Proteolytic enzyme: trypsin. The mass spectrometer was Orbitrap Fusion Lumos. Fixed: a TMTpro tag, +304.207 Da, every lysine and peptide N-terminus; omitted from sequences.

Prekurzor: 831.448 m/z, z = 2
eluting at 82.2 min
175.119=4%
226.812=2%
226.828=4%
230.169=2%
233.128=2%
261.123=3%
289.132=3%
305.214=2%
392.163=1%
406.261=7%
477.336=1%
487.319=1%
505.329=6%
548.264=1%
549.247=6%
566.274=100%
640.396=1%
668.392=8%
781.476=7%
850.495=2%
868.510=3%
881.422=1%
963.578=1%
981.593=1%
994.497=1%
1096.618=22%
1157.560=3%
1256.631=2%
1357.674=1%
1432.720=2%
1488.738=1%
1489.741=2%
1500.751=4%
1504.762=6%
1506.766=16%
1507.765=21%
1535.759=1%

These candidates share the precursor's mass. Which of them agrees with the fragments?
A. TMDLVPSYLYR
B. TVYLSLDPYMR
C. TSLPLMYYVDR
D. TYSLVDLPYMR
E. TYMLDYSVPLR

B.

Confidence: 99%
Peak labels:
175.119 → y1
233.128 → internal PY-28
261.123 → internal PY
289.132 → y2-17
305.214 → tag ion
392.163 → internal PYM
406.261 → b1
477.336 → a2
487.319 → b2-18
505.329 → b2
548.264 → y4-18
549.247 → y4-17
566.274 → y4
640.396 → a3
668.392 → b3
781.476 → b4
850.495 → b5-18
868.510 → b5
881.422 → y7
963.578 → b6-18
981.593 → b6
994.497 → y8
1096.618 → b7
1157.560 → y9
1256.631 → y10